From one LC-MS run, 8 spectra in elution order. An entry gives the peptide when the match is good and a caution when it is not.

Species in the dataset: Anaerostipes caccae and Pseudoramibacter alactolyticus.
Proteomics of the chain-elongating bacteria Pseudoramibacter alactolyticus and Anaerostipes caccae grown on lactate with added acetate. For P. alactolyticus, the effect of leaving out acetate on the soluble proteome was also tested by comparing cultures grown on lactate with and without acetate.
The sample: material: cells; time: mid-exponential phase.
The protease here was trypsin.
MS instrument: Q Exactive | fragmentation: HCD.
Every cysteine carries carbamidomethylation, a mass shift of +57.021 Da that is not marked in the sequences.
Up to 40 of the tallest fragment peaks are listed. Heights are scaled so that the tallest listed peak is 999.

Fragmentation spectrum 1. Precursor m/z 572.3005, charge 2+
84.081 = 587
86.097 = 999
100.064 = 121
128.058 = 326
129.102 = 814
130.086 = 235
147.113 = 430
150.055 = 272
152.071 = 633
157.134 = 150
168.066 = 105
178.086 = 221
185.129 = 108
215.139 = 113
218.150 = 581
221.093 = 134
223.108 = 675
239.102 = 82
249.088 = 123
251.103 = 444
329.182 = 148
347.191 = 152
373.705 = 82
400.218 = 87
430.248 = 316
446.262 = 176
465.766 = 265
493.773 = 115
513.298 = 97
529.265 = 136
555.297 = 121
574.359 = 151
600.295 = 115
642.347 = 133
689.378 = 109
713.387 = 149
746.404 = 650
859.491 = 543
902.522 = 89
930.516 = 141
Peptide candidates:
- TPSKDEKPNK	30%
Neutral mass: 1142.586 Da
Ion assignments: 84.081 -> K-NH3 immonium | 129.102 -> y(1)-H2O | 130.086 -> y(1)-NH3 | 147.113 -> y(1) | 529.265 -> b(5)

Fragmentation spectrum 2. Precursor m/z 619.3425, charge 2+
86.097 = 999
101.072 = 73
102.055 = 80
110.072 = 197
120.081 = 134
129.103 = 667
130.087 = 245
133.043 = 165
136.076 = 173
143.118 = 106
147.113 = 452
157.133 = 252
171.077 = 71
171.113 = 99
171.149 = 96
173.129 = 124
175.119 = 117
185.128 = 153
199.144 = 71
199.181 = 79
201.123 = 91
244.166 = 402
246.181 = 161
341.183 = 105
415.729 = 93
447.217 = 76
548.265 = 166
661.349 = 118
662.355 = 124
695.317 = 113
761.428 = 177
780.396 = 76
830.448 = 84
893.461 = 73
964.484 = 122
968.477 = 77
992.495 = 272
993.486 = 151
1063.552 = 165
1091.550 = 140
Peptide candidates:
- LRGTFSVCAVK	85%
Modified residues: only the fixed ones | Theoretical neutral mass: 1236.6649 Da | Neutral mass: 1236.670 Da
Ion assignments: 86.097 -> L/I immonium | 120.081 -> F immonium | 129.103 -> y(1)-H2O | 130.087 -> y(1)-NH3 | 133.043 -> C(cam) immonium | 147.113 -> y(1) | 246.181 -> y(2) | 662.355 -> b(6) | 761.428 -> b(7) | 893.461 -> y(8)-H2O | 968.477 -> y(9) | 992.495 -> b(9) | 1091.550 -> b(10)

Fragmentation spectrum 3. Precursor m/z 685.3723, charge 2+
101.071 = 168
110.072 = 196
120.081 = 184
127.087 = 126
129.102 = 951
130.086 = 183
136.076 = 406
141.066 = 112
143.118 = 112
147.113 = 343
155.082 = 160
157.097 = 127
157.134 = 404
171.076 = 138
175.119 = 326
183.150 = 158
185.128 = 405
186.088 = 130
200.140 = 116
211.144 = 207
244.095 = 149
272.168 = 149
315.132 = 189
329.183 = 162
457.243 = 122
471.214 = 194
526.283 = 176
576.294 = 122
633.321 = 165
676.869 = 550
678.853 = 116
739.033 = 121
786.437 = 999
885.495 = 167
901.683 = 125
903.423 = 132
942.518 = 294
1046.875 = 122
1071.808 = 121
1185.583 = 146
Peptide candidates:
- IADGAGVPISEVNK	90%
Modified residues: none | Theoretical neutral mass: 1368.7249 Da | Neutral mass: 1368.730 Da
Ion assignments: 129.102 -> y(1)-H2O | 130.086 -> y(1)-NH3 | 147.113 -> y(1) | 157.134 -> a(2) | 185.128 -> b(2) | 186.088 -> internal GAG | 526.283 -> internal PISEV | 576.294 -> y(5) | 676.869 -> precursor-NH3^2+ | 786.437 -> y(7) | 885.495 -> y(8) | 942.518 -> y(9)

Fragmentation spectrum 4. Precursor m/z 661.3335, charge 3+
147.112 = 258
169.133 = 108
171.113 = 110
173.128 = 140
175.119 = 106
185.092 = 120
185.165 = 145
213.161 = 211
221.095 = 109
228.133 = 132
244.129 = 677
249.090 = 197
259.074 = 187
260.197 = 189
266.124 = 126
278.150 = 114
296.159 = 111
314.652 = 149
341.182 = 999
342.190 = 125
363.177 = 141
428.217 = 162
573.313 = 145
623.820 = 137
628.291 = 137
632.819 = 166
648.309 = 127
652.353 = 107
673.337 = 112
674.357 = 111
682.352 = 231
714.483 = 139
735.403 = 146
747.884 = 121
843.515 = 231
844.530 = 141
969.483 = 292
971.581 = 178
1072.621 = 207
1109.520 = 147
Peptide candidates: unassigned
Neutral mass: 1980.979 Da

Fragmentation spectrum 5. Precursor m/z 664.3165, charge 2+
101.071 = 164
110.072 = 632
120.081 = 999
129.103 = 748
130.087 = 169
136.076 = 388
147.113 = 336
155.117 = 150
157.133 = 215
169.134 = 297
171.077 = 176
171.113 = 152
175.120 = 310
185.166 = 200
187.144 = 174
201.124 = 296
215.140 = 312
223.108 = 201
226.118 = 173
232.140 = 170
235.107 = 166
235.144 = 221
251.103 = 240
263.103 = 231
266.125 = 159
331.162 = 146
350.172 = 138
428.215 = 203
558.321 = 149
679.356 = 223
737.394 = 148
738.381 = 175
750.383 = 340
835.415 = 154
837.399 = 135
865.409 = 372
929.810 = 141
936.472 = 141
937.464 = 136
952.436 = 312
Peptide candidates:
- FDLSDAGNIYGR	90%
Modified residues: none | Theoretical neutral mass: 1326.6204 Da | Neutral mass: 1326.618 Da
Ion assignments: 120.081 -> F immonium | 136.076 -> Y immonium | 175.120 -> y(1) | 232.140 -> y(2) | 235.107 -> a(2) | 263.103 -> b(2) | 679.356 -> y(6) | 750.383 -> y(7) | 865.409 -> y(8) | 952.436 -> y(9)

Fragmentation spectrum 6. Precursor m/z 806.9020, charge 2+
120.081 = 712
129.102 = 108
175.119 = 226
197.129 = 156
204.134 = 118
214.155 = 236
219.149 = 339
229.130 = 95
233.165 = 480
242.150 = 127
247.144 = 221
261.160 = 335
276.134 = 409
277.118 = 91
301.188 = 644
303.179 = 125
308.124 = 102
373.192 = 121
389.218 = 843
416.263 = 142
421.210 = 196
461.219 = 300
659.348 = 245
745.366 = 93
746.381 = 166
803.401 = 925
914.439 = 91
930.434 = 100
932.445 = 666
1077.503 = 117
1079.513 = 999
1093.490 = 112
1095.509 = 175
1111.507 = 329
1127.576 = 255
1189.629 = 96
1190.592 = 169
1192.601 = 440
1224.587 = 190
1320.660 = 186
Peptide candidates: none found
Neutral mass: 1611.789 Da

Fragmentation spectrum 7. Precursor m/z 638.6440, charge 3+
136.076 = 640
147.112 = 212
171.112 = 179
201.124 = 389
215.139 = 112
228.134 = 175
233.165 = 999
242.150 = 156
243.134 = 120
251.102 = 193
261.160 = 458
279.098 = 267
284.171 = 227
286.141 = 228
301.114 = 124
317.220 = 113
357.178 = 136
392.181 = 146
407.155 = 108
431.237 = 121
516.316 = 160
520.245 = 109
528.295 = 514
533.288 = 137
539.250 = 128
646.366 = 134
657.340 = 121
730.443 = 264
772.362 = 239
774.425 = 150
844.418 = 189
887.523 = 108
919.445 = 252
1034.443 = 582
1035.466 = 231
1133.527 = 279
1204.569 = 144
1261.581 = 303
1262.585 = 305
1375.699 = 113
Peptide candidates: not identified
Neutral mass: 1912.910 Da

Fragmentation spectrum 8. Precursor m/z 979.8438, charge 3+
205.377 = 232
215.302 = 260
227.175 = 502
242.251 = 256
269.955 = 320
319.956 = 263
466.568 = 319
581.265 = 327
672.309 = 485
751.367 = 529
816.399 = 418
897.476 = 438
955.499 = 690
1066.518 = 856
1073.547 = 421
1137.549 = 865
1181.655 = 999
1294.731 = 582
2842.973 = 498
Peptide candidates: unidentified
Neutral mass: 2936.510 Da